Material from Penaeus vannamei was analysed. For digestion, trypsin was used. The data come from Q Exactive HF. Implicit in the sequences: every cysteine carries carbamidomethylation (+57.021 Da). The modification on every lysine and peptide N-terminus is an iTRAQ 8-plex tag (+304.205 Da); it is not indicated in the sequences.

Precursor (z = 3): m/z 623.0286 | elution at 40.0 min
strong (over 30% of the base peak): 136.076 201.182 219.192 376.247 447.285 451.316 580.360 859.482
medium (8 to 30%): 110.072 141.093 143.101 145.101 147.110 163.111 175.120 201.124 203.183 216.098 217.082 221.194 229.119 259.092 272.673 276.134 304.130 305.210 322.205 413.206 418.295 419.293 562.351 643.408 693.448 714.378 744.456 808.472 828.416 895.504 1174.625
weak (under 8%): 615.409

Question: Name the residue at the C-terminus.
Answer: Lysine, i.e. K.

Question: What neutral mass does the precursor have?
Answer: A neutral mass of 1866.064 Da follows from (m/z − 1.00728) × 3.

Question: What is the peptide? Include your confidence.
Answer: AAPVTDLSDLEK (very strong, 99%)

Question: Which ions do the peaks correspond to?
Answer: y1 at 451.316; y2 at 580.360; y3 at 693.448; y4 at 808.472; y5 at 895.504; b1 at 376.247; b2 at 447.285; b4 at 643.408; b5 at 744.456; b6 at 859.482; b9 at 1174.625; y2-H2O at 562.351; a2 at 419.293; a4 at 615.409; int(VT) at 201.124; int(TD) at 217.082; int(DL) at 229.119; int(PVTD) at 413.206; tag ion at 305.210

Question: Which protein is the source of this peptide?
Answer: coproporphyrinogen oxidase (C7M84_019242, A0A3R7QBY4), residues 67 to 78.